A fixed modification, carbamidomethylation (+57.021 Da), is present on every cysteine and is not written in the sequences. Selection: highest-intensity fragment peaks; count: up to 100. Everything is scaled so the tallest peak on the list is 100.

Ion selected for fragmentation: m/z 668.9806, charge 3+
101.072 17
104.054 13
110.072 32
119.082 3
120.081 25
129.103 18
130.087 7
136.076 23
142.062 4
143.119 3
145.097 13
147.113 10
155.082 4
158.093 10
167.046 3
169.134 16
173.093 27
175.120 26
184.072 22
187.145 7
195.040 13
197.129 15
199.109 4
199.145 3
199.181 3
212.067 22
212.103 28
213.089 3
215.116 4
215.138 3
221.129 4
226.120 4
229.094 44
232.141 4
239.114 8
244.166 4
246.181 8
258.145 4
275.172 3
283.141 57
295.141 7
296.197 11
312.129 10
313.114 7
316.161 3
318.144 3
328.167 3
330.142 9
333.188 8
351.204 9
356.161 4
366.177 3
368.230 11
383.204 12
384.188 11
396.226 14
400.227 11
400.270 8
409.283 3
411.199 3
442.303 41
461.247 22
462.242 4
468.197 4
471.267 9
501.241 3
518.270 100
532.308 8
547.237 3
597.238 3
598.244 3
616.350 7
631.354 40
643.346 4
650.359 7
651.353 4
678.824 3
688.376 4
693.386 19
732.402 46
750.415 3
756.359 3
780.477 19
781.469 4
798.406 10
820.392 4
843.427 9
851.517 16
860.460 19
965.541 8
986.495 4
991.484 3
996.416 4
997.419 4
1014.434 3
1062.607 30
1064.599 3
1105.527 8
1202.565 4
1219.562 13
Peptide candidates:
#1 NNTFATHNNMQTLGGATGR: very strong, 99%
Modified residues: none
Formula: C81H129N29O29S
Intensity explained: 48%
Taxon: Neurospora crassa
Observed mass: 2003.920 Da
Order not shown by the fragments: F4-T6, H7-N9, G15-A16
Peak labels: 518.27 is y6, 732.40 is y8, 229.09 is b2, 631.35 is y7, 110.07 is H immonium, 173.09 is internal AT, 175.12 is y1, 120.08 is F immonium, 461.25 is y5, 212.07 is b2-NH3, 860.46 is y9, 101.07 is Q immonium, 197.13 is internal TL-H2O, 104.05 is M immonium, 145.10 is internal AT-CO, 158.09 is y1-NH3, 312.13 is b3-H2O, 843.43 is y9-NH3, 330.14 is b3, 239.11 is internal TH, 333.19 is y3, 187.15 is internal TL-CO, 313.11 is b3-NH3, 997.42 is b9-NH3, 155.08 is internal AT-H2O, 232.14 is y2, 215.12 is y2-NH3, 1202.57 is y12-NH3, 316.16 is y3-NH3, 756.36 is y15-NH3++, 215.14 is internal TL, 1014.43 is b9, 678.82 is y13++, 501.24 is y6-NH3

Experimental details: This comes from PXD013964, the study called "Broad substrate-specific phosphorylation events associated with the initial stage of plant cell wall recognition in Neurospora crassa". In terms of species, the sample is from Neurospora crassa. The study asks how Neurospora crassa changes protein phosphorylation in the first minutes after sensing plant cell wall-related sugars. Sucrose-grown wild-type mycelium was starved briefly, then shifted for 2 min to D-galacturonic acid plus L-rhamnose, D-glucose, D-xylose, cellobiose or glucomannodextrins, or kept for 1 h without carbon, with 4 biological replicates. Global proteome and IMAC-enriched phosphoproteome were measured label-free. Sample conditions: strain: FGSC 2489; genotype: wild type; medium: Vogel's salts, pre-grown on 2% sucrose; treatment: cellobiose; dose: 0.5%; time: 2 minute. Enzyme: trypsin. Note that the instrument was Q Exactive.